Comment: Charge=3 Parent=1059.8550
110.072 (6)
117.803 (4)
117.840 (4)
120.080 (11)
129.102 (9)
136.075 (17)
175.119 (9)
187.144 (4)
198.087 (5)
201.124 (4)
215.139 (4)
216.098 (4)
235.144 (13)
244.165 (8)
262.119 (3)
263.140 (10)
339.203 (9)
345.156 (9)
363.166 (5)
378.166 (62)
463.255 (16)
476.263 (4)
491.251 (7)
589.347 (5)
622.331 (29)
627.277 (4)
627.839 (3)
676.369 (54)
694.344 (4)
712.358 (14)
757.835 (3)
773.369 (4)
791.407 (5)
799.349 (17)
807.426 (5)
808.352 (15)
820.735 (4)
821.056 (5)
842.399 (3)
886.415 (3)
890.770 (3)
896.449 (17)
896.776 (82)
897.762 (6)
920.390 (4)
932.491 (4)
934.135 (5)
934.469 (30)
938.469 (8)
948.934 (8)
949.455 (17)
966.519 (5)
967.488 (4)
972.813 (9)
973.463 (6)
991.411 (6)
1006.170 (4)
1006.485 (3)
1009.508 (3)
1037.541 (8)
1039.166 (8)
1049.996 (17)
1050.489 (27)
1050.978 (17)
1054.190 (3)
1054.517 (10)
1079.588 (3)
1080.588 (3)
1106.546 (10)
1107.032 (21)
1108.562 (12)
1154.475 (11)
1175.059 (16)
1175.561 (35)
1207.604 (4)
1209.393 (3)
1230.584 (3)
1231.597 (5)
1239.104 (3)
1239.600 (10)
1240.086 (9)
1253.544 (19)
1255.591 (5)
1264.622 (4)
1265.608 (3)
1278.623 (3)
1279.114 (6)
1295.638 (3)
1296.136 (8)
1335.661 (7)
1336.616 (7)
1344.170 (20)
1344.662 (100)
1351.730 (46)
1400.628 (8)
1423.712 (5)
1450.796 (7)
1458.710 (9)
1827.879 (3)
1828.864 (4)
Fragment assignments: 175.12 -> y1 +R; 622.33 -> y5; 1423.71 -> y12; 712.36 -> y12 2+; 1006.49 -> y17 2+; 1050.00 -> y18 2+ +S; 1106.55 -> y19 2+ +I; 1175.06 -> y20 2+ +H; 1239.10 -> y21 2+ +Q; 1295.64 -> y22 2+ +L; 1344.17 -> y23 2+ +P; 934.14 -> y24 3+ +I; 263.14 -> b2 +YV; 378.17 -> b3 +D; 491.25 -> b4 +I; 966.52 -> b8; 1079.59 -> b9 +I; 1278.62 -> b22 2+; 1335.66 -> y11-NH3; 1230.58 -> y21-NH3 2+; 1264.62 -> b11-NH3; 235.14 -> a2; 463.26 -> a4; 1054.19 -> precursor-NH3 3+; 339.20 -> internal PLQ; 476.26 -> internal PLQH; 589.35 -> internal PLQHI; 110.07 -> immonium H; 136.08 -> immonium Y; 1050.49 -> y18 2+ iso1; 1054.52 -> precursor-NH3 3+ iso1; 1080.59 -> b9 iso1; 1175.56 -> y20 2+ iso1; 1279.11 -> b22 2+ iso1; 1296.14 -> y22 2+ iso1
Shortlist:
- YVDIPLQHISDNMLDAMQRVTDGNYIR (prob. 0.90)
Error: +1.5 ppm
Explained intensity: 35%
Bonds covered: 12 of 26
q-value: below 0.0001
From protein: Ribosomal protein uS12 methylthiotransferase RimO (rimO, B2ULZ9)
Protein positions: 278-304
Protein's organism: Akkermansia muciniphila
Measured neutral mass: 3176.543 Da

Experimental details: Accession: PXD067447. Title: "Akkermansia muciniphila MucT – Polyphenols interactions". organism=Akkermansia muciniphila ATCC BAA-835. Sample conditions: strain: MucT (ATCC BAA-835); material: cells; medium: basal medium; treatment: vehicle control; time: 21 h. The digestion used trypsin. The mass spectrometer used was Orbitrap Exploris 480, with HCD as the fragmentation method.